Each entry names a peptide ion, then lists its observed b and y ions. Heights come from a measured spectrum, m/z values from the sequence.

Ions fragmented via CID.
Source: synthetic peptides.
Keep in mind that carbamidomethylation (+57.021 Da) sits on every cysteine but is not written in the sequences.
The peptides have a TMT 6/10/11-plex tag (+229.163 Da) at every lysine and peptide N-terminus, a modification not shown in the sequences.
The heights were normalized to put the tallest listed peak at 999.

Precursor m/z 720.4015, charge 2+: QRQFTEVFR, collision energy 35
[322.19, 60] [y2]
[358.23, 104] [b1]
[421.26, 626] [y3]
[445.76, 45] [b5^2+]
[510.28, 492] [b6^2+]
[514.33, 164] [b2]
[541.79, 75] [y8^2+]
[550.30, 60] [y4]
[559.81, 388] [b7^2+]
[633.35, 686] [b8^2+]
[642.39, 999] [b3]
[651.35, 89] [y5]
[789.46, 45] [b4]
[798.41, 119] [y6]
[890.50, 45] [b5]
[926.47, 343] [y7]
[1019.55, 701] [b6]
[1082.57, 30] [y8]
[1118.62, 268] [b7]
[1265.68, 641] [b8]

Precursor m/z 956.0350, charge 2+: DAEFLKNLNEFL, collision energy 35
[345.20, 100] [b1]
[416.23, 30] [b2]
[545.28, 120] [b3]
[581.85, 70] [b6^2+]
[638.87, 190] [b7^2+]
[692.35, 110] [b4]
[695.41, 140] [b8^2+]
[752.43, 380] [b9^2+]
[805.43, 100] [b5]
[816.95, 999] [b10^2+]
[890.49, 509] [b11^2+]
[1106.64, 130] [y7]
[1162.69, 70] [b6]
[1219.72, 80] [y8]
[1276.73, 40] [b7]
[1366.79, 100] [y9]
[1389.81, 30] [b8]
[1495.84, 30] [y10]
[1503.86, 20] [b9]
[1566.87, 110] [y11]

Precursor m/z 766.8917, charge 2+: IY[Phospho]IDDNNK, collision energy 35
[343.25, 180] [b1]
[376.28, 300] [y1]
[474.25, 20] [y6^2+]
[490.32, 130] [y2]
[586.28, 170] [b2]
[604.36, 959] [y3]
[699.37, 120] [b3]
[719.39, 849] [y4]
[814.39, 819] [b4]
[834.42, 170] [y5]
[929.42, 999] [b5]
[947.50, 150] [y6]
[1043.46, 90] [b6]
[1157.51, 210] [b7]
[1190.53, 210] [y7]

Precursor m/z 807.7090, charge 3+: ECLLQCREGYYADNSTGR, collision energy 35
[359.21, 30] [b1]
[420.22, 10] [y4]
[519.24, 50] [b2]
[534.26, 400] [y5]
[595.30, 70] [b7^2+]
[632.33, 90] [b3]
[649.29, 40] [y6]
[659.83, 40] [b8^2+]
[688.34, 30] [b9^2+]
[694.81, 10] [y12^2+]
[720.33, 60] [y7]
[745.41, 90] [b4]
[769.87, 80] [b10^2+]
[774.83, 20] [y13^2+]
[838.86, 10] [y14^2+]
[851.40, 100] [b11^2+]
[873.47, 100] [b5]
[883.39, 70] [y8]
[886.92, 60] [b12^2+]
[895.40, 30] [y15^2+]
[944.43, 999] [b13^2+]
[951.94, 40] [y16^2+]
[1001.45, 80] [b14^2+]
[1031.96, 130] [y17^2+]
[1033.50, 40] [b6]
[1044.97, 40] [b15^2+]
[1046.45, 30] [y9]
[1095.49, 20] [b16^2+]
[1103.48, 80] [y10]
[1124.00, 60] [b17^2+]
[1232.52, 40] [y11]

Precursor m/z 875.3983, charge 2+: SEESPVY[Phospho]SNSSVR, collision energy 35
[274.19, 30] [y2]
[317.20, 90] [b1]
[361.22, 50] [y3]
[446.24, 400] [b2]
[448.25, 100] [y4]
[544.74, 20] [y9^2+]
[562.29, 70] [y5]
[575.29, 899] [b3]
[649.33, 180] [y6]
[662.32, 779] [b4]
[717.30, 10] [y12^2+]
[759.37, 30] [b5]
[858.44, 290] [b6]
[892.36, 150] [y7]
[991.42, 60] [y8]
[1088.48, 999] [y9]
[1101.47, 200] [b7]
[1175.51, 899] [y10]
[1188.50, 70] [b8]
[1302.55, 140] [b9]
[1304.55, 60] [y11]
[1389.58, 40] [b10]
[1433.59, 40] [y12]
[1476.61, 50] [b11]
[1575.68, 90] [b12]

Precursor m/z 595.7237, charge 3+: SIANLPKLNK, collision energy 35
[188.64, 20] [y1^2+]
[317.20, 190] [b1]
[376.28, 160] [y1]
[430.29, 180] [b2]
[480.83, 30] [y4^2+]
[490.32, 260] [y2]
[501.32, 180] [b3]
[529.36, 999] [y5^2+]
[585.90, 230] [y6^2+]
[603.40, 190] [y3]
[615.37, 470] [b4]
[642.92, 270] [y7^2+]
[648.43, 290] [b8^2+]
[678.44, 519] [y8^2+]
[705.45, 320] [b9^2+]
[728.45, 539] [b5]
[734.98, 470] [y9^2+]
[825.50, 20] [b6]
[960.66, 40] [y4]
[1057.71, 210] [y5]
[1170.80, 20] [y6]
[1284.84, 10] [y7]

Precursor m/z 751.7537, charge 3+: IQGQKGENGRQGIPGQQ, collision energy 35
[275.14, 10] [y2]
[343.25, 50] [b1]
[429.21, 270] [y4]
[471.31, 40] [b2]
[507.33, 40] [b5^2+]
[528.33, 20] [b3]
[535.84, 20] [b6^2+]
[542.29, 10] [y5]
[599.31, 150] [y6]
[600.36, 160] [b7^2+]
[656.39, 30] [b4]
[657.38, 90] [b8^2+]
[685.89, 30] [b9^2+]
[727.37, 30] [y7]
[763.94, 60] [b10^2+]
[799.43, 30] [y13^2+]
[827.97, 20] [b11^2+]
[856.48, 330] [b12^2+]
[863.46, 10] [y14^2+]
[883.47, 40] [y8]
[891.97, 140] [y15^2+]
[913.03, 999] [b13^2+]
[940.50, 30] [y9]
[956.00, 140] [y16^2+]
[961.55, 10] [b14^2+]
[990.06, 120] [b15^2+]
[1013.65, 30] [b5]
[1054.54, 320] [y10]
[1199.71, 10] [b7]
[1240.60, 20] [y12]